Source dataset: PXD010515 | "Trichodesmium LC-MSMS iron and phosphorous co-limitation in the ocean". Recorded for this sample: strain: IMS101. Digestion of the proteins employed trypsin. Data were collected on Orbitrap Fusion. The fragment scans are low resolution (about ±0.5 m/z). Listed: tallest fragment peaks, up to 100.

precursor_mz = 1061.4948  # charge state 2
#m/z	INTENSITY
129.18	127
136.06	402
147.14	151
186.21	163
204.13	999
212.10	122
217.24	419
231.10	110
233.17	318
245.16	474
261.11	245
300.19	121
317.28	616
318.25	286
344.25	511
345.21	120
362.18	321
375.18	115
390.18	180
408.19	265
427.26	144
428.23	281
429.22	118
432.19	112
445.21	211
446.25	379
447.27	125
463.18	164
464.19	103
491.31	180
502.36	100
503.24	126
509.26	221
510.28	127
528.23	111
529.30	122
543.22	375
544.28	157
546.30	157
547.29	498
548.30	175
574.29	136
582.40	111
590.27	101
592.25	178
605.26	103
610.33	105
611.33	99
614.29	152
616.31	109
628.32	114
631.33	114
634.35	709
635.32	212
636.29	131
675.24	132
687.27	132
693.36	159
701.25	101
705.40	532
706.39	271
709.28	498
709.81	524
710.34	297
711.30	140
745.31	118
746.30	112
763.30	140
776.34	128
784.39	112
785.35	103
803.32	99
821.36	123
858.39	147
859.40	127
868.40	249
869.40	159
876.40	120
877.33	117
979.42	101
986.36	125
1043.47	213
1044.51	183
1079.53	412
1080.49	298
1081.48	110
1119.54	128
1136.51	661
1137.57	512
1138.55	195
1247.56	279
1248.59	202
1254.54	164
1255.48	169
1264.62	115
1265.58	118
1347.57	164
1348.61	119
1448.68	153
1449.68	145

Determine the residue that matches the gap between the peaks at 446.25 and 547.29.
The separation is 101.04, consistent with threonine (T) at residue mass 101.05.

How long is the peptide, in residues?
Its length is 19 residues.

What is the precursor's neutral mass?
2120.975 Da. Working: subtract the proton mass 1.00728 from the m/z, then multiply by 2.

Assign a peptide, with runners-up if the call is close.
FPYTTTM(ox)QGPNYASTEIGK
Conf.: very strong, 99%

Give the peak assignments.
y1 147.14
y2 204.13
y3 317.28
y4 446.25
y5 547.29
y6 634.35
y7 705.40
y8 868.40
y10 1079.53
y11 1136.51
y12 1264.62
b2 245.16
b3 408.19
b4 509.26
b5 610.33
b6 711.30
b7 858.39
b8 986.36
b9 1043.47
b11 1254.54
y1-H2O 129.18
y2-H2O 186.21
y3-NH3 300.19
y4-H2O 428.23
y5-H2O 529.30
y6-H2O 616.31
y11-NH3 1119.54
y12-NH3 1247.56
b3-H2O 390.18
b4-H2O 491.31
b5-H2O 592.25
b6-H2O 693.36
a2 217.24
immonium Y 136.06
y4 isotope 447.27
y5 isotope 548.30
y6 isotope 635.32
y7 isotope 706.39
y8 isotope 869.40
y10 isotope 1080.49
y11 isotope 1137.57
y12-NH3 isotope 1248.59

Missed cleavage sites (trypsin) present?
The peptide contains none.

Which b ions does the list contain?
b2, b3, b4, b5, b6, b7, b8, b9 and b11.

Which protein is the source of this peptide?
Phycocyanin, alpha subunit (Tery_5048, Q10UW8), residues 63 to 81.

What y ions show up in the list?
y1, y2, y3, y4, y5, y6, y7, y8, y10, y11 and y12.